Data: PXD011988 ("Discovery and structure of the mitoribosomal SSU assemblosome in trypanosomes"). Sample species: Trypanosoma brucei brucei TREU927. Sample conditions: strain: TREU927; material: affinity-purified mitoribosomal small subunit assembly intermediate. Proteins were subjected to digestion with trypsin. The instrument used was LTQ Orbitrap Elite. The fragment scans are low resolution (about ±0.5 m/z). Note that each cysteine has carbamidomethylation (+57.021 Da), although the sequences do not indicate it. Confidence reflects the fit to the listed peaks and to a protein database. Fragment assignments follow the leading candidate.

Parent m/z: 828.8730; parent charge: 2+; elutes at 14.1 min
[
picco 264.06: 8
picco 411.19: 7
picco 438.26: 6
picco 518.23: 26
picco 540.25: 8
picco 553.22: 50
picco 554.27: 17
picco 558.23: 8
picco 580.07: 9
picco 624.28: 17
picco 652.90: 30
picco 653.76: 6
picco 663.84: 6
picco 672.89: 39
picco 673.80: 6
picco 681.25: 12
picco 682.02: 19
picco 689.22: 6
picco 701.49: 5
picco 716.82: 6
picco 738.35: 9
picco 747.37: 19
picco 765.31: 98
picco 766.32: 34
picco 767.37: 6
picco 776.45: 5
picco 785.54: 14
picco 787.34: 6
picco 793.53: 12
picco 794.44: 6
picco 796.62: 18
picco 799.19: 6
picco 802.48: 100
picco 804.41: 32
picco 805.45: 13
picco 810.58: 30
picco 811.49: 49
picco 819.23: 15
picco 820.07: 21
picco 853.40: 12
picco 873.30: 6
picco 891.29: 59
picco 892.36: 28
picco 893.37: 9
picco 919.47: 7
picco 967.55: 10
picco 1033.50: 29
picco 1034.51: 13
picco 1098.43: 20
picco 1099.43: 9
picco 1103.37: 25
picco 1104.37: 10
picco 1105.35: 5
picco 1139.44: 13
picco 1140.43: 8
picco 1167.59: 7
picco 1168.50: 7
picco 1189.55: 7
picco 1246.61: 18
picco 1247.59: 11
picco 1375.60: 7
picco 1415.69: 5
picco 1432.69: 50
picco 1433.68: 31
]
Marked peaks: y4 = 518.23, y6 +ND = 747.37, y7 +G = 804.41, y8 +D = 919.47, y9 +N = 1033.50, y11 +GV = 1189.55, y12 +G = 1246.61, y13 +E = 1375.60, y14 +G = 1432.69, y14²⁺ = 716.82, y15²⁺ +H = 785.54, b4 = 411.19, b7 +GGV = 624.28, b8 +N = 738.35, b9 +D = 853.40, b12 +GND = 1139.44, y7-NH3 = 787.34, y14-NH3 = 1415.69, y15-H2O²⁺ = 776.45, b3-H2O = 264.06, prec-H2O²⁺ = 820.07, y7+i = 805.45, y9+i = 1034.51, b12+i = 1140.43, y12+i = 1247.59, y14+i = 1433.68
ID: SHGEGGVNDGNDMVLR
Certainty: 99%
Molecular formula: C65H105N23O26S | Calculated monoisotopic mass: 1655.7322 Da | Precursor error: -0.4 ppm | Matched intensity: 33% | Cleavages seen: 10 of 15 | Protein's organism: Trypanosoma brucei